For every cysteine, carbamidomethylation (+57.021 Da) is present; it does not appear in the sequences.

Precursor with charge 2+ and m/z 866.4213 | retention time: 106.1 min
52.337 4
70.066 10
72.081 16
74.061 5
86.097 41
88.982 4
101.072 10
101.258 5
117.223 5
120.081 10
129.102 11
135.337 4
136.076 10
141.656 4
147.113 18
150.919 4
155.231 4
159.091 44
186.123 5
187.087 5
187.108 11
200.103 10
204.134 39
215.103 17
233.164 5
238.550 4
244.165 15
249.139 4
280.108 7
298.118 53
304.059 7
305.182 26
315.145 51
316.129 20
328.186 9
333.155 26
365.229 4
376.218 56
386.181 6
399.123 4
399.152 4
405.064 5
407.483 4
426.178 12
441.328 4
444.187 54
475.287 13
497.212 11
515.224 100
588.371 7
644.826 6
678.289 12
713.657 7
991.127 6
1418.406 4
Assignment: (ac)-SWQAYVDDHLVATGK 99%
Chemical formula: C78H114N20O25
Explained intensity: 79%
Bond coverage: 10 of 14
Source protein: Profilin (CNAG_00584, J9VJD3)
Location: 2-16
Neutral mass: 1730.828 Da
Order not fixed by the main ion series: S1-W2, V6-H9
Fragment ions: y1 (147.11), y2 (204.13), y3 (305.18), y4 (376.22), y5 (475.29), y6 (588.37), y12²⁺ (644.83), b2 (316.13), b3 (444.19), b4 (515.22), b5 (678.29), y1-H2O (129.10), y2-H2O (186.12), y2-NH3 (187.11), b2-H2O (298.12), b3-H2O (426.18), b4-H2O (497.21), internal QA (200.10), internal VD (215.10), internal WQ (315.15), internal WQA (386.18), imm V (72.08), imm T (74.06), imm L/I (86.10), imm Q (101.07), imm Y (136.08), imm W (159.09)

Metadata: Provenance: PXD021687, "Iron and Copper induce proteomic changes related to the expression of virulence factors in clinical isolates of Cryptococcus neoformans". Sample from Cryptococcus neoformans VNI. Conditions of this sample: strain: clinical isolate 2807 (VNI); material: cytoplasmic protein extract of yeast cells; medium: minimal medium. Cleavage enzyme: trypsin. Tandem mass spectra were obtained on Q Exactive HF.